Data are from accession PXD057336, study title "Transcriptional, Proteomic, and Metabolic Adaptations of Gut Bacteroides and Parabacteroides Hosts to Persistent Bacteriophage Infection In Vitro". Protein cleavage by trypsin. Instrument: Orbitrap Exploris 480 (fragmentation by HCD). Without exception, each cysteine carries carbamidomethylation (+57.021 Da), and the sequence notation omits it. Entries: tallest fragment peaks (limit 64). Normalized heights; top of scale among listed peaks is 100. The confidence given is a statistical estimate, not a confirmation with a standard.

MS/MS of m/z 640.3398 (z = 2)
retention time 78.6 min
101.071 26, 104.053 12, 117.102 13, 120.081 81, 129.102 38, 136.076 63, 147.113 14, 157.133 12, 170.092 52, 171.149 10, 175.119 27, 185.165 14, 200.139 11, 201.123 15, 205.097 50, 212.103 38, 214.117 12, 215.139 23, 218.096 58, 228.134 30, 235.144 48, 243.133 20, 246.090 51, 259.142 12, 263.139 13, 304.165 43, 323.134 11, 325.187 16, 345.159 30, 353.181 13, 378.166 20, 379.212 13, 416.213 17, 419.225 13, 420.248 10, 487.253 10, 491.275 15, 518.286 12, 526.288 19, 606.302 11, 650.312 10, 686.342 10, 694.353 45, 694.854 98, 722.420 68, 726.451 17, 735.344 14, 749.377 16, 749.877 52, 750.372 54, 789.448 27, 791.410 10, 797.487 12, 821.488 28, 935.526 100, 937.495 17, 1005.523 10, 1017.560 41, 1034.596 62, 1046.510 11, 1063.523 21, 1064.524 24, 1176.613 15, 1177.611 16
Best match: NMVNVGYLITR
Assignment confidence: probable
Bond coverage: 5 of 10
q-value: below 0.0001
Observed mass: 1278.665 Da
Order not shown by the fragments: N1-M2, G6-T10
Peak assignments: 104.053 [imm. M], 136.076 [imm. Y], 175.119 [y1], 218.096 [a2], 246.090 [b2], 259.142 [y2-NH3], 345.159 [b3], 722.420 [y6], 821.488 [y7], 935.526 [y8], 1034.596 [y9]
Apparently also in the isolation window: FGVVQPNIQSLEDKMGR [z=3] - 205.097 [b2], 304.165 [b3], 491.275 [y4], 606.302 [y5], 735.344 [y6], 1063.523 [y9]